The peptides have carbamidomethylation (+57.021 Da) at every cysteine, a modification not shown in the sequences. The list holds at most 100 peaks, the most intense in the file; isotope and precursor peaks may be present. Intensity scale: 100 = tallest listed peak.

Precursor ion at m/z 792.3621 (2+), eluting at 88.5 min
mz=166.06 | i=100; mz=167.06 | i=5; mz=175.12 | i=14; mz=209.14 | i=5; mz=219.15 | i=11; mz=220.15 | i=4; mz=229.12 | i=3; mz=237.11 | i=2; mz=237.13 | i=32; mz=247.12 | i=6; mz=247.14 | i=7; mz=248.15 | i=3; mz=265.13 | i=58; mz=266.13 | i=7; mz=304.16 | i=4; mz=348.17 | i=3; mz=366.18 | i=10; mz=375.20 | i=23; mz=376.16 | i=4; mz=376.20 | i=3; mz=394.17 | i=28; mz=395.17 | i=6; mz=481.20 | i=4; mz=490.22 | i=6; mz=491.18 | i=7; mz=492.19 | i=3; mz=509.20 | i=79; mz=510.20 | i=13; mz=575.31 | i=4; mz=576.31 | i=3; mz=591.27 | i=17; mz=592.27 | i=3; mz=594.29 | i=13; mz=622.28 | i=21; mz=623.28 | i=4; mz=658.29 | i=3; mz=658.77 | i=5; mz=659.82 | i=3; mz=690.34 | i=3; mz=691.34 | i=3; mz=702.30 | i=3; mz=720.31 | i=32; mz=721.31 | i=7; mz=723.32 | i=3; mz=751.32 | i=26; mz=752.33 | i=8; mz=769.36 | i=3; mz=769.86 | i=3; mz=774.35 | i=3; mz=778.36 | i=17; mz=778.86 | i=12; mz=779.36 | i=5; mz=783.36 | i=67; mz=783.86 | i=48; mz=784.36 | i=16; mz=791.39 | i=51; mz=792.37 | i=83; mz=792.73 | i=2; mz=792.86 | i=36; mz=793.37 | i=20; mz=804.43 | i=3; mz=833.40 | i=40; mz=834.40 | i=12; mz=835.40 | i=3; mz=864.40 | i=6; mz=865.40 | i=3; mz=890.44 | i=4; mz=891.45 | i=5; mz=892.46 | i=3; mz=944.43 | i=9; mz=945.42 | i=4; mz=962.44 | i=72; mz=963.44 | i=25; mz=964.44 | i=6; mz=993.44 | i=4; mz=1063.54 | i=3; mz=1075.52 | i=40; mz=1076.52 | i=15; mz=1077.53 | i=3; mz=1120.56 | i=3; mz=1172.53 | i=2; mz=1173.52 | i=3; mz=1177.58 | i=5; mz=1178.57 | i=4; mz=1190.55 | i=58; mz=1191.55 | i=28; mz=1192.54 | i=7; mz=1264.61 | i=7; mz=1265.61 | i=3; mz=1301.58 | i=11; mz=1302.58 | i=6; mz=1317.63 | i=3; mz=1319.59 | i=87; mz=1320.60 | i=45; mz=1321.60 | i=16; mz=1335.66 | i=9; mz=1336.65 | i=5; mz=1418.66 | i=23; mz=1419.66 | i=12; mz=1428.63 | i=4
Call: [Formyl]-HVEDIEIETDAER (very likely, 90%)
Modified residues: formylation on the N-terminus | Elemental formula: C65H102N18O28 | Calculated monoisotopic mass: 1582.7111 Da | Intensity explained: 76% | Cleavages seen: 12 of 12 | Protein: OsmC family peroxiredoxin (aq_1515, O67481) | Species: Aquifex aeolicus | Observed mass: 1582.710 Da | Order taken from the database: none
Labelled peaks:
- 175.12: y1 +R
- 304.16: y2 +E
- 375.20: y3 +A
- 490.22: y4 +D
- 591.27: y5 +T
- 720.31: y6 +E
- 833.40: y7 +I
- 962.44: y8 +E
- 1075.52: y9 +I
- 1190.55: y10 +D
- 1319.59: y11 +E
- 1418.66: y12 +V
- 166.06: b1 +[Formyl]-H
- 265.13: b2 +V
- 394.17: b3 +E
- 509.20: b4 +D
- 622.28: b5 +I
- 751.32: b6 +E
- 993.44: b8 +IE
- 702.30: y6-18
- 944.43: y8-18
- 945.42: y8-17
- 1173.52: y10-17
- 1301.58: y11-18
- 247.12: b2-18
- 376.16: b3-18
- 491.18: b4-18
- 237.13: a2
- 366.18: a3
- 481.20: a4
- 594.29: a5
- 783.36: precursor-18^2+
- 229.12: internal-VE
- 167.06: b1 isotope
- 266.13: b2 isotope
- 376.20: y3 isotope
- 395.17: b3 isotope
- 492.19: b4-18 isotope
- 510.20: b4 isotope
- 592.27: y5 isotope
- 623.28: b5 isotope
- 721.31: y6 isotope
- 752.33: b6 isotope
- 783.86: precursor-18^2+ isotope
- 784.36: precursor-18^2+ 2nd isotope
- 834.40: y7 isotope
- 835.40: y7 2nd isotope
- 963.44: y8 isotope
- 964.44: y8 2nd isotope
- 1076.52: y9 isotope
- 1077.53: y9 2nd isotope
- 1191.55: y10 isotope
- 1302.58: y11-18 isotope
- 1320.60: y11 isotope
- 1321.60: y11 2nd isotope
- 1419.66: y12 isotope

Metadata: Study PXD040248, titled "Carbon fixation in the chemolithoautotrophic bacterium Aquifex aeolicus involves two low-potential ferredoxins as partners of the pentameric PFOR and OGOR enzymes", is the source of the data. The material is from Aquifex aeolicus. Sample conditions: strain: VF5; material: cells; medium: SME mineral medium with thiosulfate under H2/CO2; time: late exponential phase; extract: total protein extract (5% SDS), S-Trap digestion. Digestion protease: trypsin. Which instrument and fragmentation? Q Exactive and HCD.